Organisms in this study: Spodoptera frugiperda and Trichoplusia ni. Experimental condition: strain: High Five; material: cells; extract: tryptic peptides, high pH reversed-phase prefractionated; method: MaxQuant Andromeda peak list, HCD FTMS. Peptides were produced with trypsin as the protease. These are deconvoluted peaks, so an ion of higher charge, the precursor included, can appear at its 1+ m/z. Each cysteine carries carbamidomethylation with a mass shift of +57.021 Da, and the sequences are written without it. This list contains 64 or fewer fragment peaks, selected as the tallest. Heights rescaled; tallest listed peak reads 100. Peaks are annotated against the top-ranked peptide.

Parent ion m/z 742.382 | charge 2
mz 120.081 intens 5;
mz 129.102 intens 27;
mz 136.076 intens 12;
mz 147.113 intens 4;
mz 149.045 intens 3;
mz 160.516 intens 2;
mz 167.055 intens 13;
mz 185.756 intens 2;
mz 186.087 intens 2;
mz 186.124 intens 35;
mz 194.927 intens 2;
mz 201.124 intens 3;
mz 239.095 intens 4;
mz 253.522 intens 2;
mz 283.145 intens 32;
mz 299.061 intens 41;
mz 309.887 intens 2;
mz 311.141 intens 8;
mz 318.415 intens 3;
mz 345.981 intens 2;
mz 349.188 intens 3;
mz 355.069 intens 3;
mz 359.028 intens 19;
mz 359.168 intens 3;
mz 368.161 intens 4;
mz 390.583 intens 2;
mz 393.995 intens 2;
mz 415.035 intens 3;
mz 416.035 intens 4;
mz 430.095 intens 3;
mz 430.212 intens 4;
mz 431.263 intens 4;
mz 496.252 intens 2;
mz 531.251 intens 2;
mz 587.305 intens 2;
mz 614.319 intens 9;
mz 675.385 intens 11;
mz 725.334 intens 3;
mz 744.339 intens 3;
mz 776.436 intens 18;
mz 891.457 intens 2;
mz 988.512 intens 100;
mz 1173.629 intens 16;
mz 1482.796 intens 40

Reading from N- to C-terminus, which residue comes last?
Lysine, written K.

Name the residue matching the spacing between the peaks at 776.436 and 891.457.
The residue matching the gap of 115.021 is aspartate (D), residue mass 115.027.

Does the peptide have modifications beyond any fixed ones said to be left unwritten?
None.

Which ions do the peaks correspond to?
imm. F (120.08) | y1-H2O (129.10) | imm. Y (136.08) | y1 (147.11) | internal-GQ (186.09) | internal-GK (186.12) | a2 (283.15) | b2 (311.14) | internal-YGK (349.19) | b3 (368.16) | internal-PFGQ (430.21) | y4 (431.26) | b4 (496.25) | y6 (675.39) | y7 (776.44) | y8 (891.46) | y9 (988.51) | y11 (1173.63)

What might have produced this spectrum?
FYGKPDTPFGQVK
ID confidence: 0.99
Other possibilities: -

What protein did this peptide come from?
ATP synthase subunit f, mitochondrial (LOC113492135, A0A7E5VAF1, Trichoplusia ni), residues 23 to 35.

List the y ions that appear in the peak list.
y1, y4, y6, y7, y8, y9 and y11.

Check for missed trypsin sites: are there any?
No site was missed.

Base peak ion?
The signal at m/z 988.512 is annotated y9: the last 9 residues (PDTPFGQVK), charge 1+.